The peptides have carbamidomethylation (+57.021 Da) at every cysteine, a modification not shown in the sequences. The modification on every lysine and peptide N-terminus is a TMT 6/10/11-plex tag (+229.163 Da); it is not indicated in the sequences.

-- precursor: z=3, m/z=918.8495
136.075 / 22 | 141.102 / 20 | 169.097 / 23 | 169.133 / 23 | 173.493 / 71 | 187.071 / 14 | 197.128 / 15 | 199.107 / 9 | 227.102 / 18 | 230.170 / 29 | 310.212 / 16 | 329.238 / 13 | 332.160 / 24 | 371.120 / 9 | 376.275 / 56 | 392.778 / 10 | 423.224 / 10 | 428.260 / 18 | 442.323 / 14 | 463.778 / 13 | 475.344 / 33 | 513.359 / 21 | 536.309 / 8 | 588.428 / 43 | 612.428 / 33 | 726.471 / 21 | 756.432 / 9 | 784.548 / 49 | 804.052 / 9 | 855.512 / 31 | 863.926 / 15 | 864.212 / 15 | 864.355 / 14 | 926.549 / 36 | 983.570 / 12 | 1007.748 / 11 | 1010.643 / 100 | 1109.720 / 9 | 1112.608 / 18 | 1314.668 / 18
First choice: VLAVNEAGESDPAYVPEPVLVK 0.99
Modifications: only the fixed ones | Formula: C120[13C]8H206N26[15N]2O38 | Precursor mass error: +0.4 ppm | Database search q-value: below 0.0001 | Order not fixed by the main ion series: S10-D11, P12-Y14, P16-E17, P18-V19
Labelled peaks: 1010.643 is y(7), 376.275 is y(1), 784.548 is y(5), 588.428 is y(3), 926.549 is b(7), 475.344 is y(2), 612.428 is b(4), 855.512 is b(6), 230.170 is cleaved tag, 332.160 is internal PAY, 169.133 is internal VP-CO, 169.097 is internal PA, 136.075 is Imm-Y, 513.359 is b(3), 726.471 is b(5), 141.102 is internal PA-CO, 1314.668 is b(11), 1112.608 is b(9), 227.102 is internal PE, 310.212 is internal PVL, 197.128 is internal VP, 187.071 is internal GE, 442.323 is b(2), 329.238 is b(1), 983.570 is b(8), 423.224 is internal VPEP, 392.778 is y(5)²⁺, 199.107 is internal PE-CO, 1109.720 is y(8), 536.309 is internal PEPVL

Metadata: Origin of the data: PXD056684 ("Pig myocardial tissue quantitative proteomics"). Sample from Sus scrofa domesticus. Conditions of this sample: strain: Large White; material: myocardial tissue. The enzyme used for digestion was trypsin. Fragment spectra were generated by HCD and measured on Orbitrap Fusion.